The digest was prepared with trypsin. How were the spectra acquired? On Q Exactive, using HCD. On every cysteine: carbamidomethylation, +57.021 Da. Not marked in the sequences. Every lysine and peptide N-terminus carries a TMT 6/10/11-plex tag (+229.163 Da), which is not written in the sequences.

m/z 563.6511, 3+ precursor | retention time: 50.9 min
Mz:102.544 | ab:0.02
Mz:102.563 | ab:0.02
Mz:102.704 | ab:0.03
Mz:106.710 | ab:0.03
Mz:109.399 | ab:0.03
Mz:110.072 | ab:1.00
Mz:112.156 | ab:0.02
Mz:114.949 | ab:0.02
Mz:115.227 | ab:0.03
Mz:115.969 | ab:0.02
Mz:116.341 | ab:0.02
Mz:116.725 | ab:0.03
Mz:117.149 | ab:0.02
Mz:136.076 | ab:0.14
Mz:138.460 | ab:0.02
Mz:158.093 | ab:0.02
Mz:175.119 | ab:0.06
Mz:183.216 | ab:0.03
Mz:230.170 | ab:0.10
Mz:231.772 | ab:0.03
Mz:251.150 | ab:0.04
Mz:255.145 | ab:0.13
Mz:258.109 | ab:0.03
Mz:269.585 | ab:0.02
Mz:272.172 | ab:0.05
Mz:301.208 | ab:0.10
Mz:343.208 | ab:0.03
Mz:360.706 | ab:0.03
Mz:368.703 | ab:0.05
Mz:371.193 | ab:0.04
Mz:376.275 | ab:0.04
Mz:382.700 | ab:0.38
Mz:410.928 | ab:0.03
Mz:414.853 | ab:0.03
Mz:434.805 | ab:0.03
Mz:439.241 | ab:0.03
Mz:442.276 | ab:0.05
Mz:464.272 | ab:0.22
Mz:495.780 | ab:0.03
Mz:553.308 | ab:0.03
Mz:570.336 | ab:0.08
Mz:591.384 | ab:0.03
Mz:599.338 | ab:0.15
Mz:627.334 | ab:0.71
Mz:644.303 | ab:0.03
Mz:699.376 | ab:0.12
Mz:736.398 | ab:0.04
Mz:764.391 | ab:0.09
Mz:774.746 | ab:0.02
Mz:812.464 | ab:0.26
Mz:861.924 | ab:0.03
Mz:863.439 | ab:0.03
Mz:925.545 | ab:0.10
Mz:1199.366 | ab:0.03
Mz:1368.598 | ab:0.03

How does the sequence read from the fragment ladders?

Precursor m/z = 563.6511, charge = 3+, neutral mass = 1687.931 Da.

The y ions, taken from the C-terminus, build up from water plus a proton (19.018):
y1 175.119: +156.101 = R
y2 272.172: +97.053 = P
y3 343.208: +71.036 = A
y4 442.276: +99.068 = V
y5 570.336: +128.060 = Q
y6 699.376: +129.040 = E
y7 812.464: +113.088 = L/I
y8 925.545: +113.081 = L/I
Between the last y ion and the whole peptide (MH+): 763.39 = residues left unassigned

For the b series, read from the N-terminus and start from a proton (1.007):
b1 301.208: +300.201 = A with the terminal +229.16
b2 464.272: +163.064 = Y
b3 627.334: +163.062 = Y
b4 764.391: +137.057 = H

The peptide comes out as AYYHLLEQVAPR, calculated mass 1687.925 Da. These steps cannot tell L from I.

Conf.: 0.99
Peak labels:
ion	m/z
immonium H	110.072
immonium Y	136.076
y1-NH3	158.093
y1	175.119
whole tag	230.170
int(HL)	251.150
y2-NH3	255.145
int(EQ)	258.109
y2	272.172
b1	301.208
y3	343.208
int(LEQ)	371.193
b4++	382.700
b5++	439.241
y4	442.276
b2	464.272
b6++	495.780
y5-NH3	553.308
y5	570.336
a3	599.338
b3	627.334
y6	699.376
a4	736.398
b4	764.391
y7	812.464
y8	925.545